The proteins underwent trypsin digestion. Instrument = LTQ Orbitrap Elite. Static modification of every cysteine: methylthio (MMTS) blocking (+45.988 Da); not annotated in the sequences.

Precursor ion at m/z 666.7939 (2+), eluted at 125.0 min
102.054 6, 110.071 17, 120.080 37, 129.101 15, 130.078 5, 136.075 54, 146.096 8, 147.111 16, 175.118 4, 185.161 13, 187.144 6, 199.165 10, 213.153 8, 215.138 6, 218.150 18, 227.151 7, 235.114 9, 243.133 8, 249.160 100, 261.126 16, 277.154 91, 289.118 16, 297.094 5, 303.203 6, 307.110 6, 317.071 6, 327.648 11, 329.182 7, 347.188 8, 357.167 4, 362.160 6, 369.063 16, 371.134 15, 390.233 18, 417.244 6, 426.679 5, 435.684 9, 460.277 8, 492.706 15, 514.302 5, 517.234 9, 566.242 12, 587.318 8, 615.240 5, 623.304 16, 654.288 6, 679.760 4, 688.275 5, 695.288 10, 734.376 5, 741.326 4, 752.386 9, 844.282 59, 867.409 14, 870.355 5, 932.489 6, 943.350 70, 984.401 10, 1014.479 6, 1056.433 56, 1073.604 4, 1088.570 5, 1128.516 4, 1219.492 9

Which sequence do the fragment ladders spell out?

The 2+ precursor at m/z 666.7939 corresponds to a neutral mass of 1331.573 Da.

y ladder from the C-terminus, baseline water + proton = 19.018:
y1 147.111: +128.093 = K
y? 303.203: +156.092 = a gap, perhaps R, or G + V
y? 417.244: +114.041 = N
y? 566.242: +148.998 = C(+45.99)
y? 695.288: +129.046 = E
y? 844.282: +148.994 = C(+45.99)
y? 943.350: +99.068 = V
y? 1056.433: +113.083 = L/I
y? 1219.492: +163.059 = Y
From: last y ion; to: whole peptide (MH+); difference: 113.09 = L/I

b-ion ladder, read starting at the N-terminus, from a single proton (1.007):
b2 277.154: +276.147 = a gap, perhaps L/I + Y
b3 390.233: +113.079 = L/I

These singly charged ions give only part of the sequence: LYLVCECN[gap 156.092]K. L = Leu or Ile.

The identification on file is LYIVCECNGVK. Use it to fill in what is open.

Gap 156.092 -> GV (156.090)
Peptide mass: 1331.575 Da (calculated).

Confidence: almost certain, 99%
Assignments:
- imm(E), 102.054
- y1-H2O, 129.101
- imm(Y), 136.075
- y1, 147.111
- a2, 249.160
- b2, 277.154
- y3, 303.203
- b3, 390.233
- y4, 417.244
- y5, 566.242
- y6, 695.288
- y7, 844.282
- y8, 943.350
- y9, 1056.433
- y10, 1219.492